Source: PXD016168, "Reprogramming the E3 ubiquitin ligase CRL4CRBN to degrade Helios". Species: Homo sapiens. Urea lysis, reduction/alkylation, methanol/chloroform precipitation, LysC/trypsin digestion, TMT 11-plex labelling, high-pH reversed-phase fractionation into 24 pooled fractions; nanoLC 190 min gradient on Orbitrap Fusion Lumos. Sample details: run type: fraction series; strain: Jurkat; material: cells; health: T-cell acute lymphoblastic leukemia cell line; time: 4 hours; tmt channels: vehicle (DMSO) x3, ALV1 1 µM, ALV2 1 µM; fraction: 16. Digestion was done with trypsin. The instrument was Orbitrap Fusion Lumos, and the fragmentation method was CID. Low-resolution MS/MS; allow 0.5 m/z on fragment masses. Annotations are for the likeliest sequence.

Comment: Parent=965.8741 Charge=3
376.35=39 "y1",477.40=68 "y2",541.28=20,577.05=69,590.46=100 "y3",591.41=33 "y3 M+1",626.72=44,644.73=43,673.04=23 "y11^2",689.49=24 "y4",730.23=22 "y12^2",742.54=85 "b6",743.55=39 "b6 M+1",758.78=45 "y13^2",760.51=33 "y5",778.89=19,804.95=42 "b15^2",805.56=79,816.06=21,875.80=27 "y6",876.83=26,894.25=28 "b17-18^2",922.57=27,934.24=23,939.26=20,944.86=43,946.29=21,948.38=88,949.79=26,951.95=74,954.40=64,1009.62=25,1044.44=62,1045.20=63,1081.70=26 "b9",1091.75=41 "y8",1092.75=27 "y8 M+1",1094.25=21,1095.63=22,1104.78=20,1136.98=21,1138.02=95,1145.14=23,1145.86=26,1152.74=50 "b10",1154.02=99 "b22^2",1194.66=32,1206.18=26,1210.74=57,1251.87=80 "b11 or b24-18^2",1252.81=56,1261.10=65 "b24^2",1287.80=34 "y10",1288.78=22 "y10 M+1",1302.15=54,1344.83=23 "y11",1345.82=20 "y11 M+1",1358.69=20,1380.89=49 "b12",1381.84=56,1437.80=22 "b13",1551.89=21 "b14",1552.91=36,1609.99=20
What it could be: {"[+229.1629]-IITGGAPELAVEGNGPVESN[+0.9840]AVLTK[+229.1629]": 0.98}
Calculated mass: 2894.6006 Da
Intensity explained: 45%
Cleavages seen: 14 of 24
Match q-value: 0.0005
Protein match: Cleavage stimulation factor subunit 3 (CSTF3, Q12996)
Protein positions: 658-682
Observed mass: 2894.600 Da
Residues whose order the peaks leave open: I1-A6, P7-L9, V11-E12, P16-V17, E18-S19